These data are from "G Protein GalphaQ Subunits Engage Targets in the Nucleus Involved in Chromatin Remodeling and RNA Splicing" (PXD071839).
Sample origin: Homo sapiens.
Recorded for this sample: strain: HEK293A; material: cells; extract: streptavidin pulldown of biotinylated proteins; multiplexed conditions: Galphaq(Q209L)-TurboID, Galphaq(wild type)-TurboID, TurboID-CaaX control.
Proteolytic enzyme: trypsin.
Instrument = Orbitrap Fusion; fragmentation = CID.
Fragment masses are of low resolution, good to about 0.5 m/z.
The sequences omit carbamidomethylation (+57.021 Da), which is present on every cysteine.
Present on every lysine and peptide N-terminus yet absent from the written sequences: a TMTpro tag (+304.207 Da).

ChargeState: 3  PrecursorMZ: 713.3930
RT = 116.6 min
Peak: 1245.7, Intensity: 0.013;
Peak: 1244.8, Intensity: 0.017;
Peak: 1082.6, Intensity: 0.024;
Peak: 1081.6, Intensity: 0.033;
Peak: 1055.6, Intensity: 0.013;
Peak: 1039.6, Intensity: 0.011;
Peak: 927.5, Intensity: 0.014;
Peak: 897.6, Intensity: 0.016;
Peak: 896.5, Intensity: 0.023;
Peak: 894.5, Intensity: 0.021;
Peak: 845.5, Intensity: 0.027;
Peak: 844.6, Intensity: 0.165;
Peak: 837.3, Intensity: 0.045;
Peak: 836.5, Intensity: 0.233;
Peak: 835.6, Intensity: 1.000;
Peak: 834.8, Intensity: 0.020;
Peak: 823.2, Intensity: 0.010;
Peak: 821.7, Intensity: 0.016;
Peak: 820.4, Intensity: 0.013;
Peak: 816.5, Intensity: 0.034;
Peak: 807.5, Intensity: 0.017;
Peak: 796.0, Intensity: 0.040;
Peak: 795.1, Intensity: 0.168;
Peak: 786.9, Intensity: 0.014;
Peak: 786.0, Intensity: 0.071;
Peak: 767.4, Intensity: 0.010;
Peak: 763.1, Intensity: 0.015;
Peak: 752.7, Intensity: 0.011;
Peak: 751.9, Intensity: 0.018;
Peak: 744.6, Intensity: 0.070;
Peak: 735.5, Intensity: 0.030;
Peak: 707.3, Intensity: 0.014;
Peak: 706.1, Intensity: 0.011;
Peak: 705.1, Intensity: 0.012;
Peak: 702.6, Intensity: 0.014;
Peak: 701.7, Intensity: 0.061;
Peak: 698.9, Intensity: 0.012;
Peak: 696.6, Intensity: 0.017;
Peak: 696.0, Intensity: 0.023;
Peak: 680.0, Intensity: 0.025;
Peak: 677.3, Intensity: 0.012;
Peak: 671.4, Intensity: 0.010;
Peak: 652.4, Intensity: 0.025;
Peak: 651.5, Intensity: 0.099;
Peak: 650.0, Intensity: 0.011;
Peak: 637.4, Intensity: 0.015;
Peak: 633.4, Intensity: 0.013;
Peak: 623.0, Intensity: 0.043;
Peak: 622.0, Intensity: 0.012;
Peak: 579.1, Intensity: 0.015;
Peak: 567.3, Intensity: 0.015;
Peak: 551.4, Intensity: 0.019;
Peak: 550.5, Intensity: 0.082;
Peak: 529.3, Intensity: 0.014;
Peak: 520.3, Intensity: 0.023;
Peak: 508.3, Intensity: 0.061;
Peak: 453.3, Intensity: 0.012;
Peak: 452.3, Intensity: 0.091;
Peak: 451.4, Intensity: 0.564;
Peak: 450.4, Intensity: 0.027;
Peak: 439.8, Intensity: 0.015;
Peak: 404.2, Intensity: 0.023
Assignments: b1 (404.2), y1 (451.4), y1 13C (452.3), y7-H2O++ (520.3), y2 (550.5), y2 13C (551.4), b8++ (623.0), y3 (651.5), y3 13C (652.4), b10++ (680.0), b11-H2O++ (735.5), b11++ (744.6), b12-H2O++ (786.0), b12++ (795.1), b13-H2O++ (835.6), b13++ (844.6), y6 (894.5), b5 (896.5), b5 13C (897.6), b7 (1081.6), b7 13C (1082.6)
Assignment: VYESIGQYGGETVK
Confidence in the match: high, 99%
Modifications: only the fixed ones
Chemical formula: C84[13C]14H154N18[15N]4O30
Theoretical neutral mass: 2137.1552 Da
Mass error: +0.9 ppm
Explained intensity: 73%
Bonds covered: 8 of 13
Protein match: Protein PALS1 (PALS1, Q8N3R9)
Organism: Homo sapiens
Measured neutral mass: 2137.157 Da